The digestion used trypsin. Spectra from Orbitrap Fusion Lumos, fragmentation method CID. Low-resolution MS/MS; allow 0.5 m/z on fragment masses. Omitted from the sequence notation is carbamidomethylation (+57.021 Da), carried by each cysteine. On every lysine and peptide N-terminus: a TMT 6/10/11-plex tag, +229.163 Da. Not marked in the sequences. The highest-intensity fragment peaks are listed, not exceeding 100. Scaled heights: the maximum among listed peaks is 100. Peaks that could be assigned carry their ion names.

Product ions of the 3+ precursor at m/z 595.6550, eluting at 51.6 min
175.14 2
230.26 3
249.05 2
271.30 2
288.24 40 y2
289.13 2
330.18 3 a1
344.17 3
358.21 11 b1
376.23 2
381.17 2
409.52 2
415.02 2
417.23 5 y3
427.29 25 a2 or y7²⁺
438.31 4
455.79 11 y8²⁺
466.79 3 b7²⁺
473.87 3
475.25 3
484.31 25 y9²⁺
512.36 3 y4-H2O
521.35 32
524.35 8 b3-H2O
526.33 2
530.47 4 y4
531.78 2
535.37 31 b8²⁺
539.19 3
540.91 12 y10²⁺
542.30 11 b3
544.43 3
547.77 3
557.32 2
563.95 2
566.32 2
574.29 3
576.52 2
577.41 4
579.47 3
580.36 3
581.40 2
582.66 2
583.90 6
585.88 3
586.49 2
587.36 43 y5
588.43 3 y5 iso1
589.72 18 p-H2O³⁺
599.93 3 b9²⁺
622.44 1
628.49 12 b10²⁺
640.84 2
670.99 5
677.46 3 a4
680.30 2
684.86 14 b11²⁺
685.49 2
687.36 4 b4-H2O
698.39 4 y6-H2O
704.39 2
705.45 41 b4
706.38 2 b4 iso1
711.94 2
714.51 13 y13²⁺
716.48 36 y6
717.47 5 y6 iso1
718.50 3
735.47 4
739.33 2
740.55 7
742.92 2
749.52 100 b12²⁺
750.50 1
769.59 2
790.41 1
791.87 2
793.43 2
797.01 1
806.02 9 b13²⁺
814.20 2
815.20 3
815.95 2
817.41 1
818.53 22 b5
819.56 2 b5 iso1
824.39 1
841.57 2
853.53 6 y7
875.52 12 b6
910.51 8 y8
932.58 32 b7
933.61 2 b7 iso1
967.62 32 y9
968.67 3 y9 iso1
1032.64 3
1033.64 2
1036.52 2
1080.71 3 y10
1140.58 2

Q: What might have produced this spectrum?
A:
1. QPSYIGGHEGLELR - 99%

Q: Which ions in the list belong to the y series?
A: y2, y3, y4, y5, y6, y7, y8, y9, y10 and y13.

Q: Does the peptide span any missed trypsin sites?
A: No missed sites.

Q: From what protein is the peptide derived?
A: Chromodomain-helicase-DNA-binding protein 1 (CHD1, O14646), residues 469 to 482.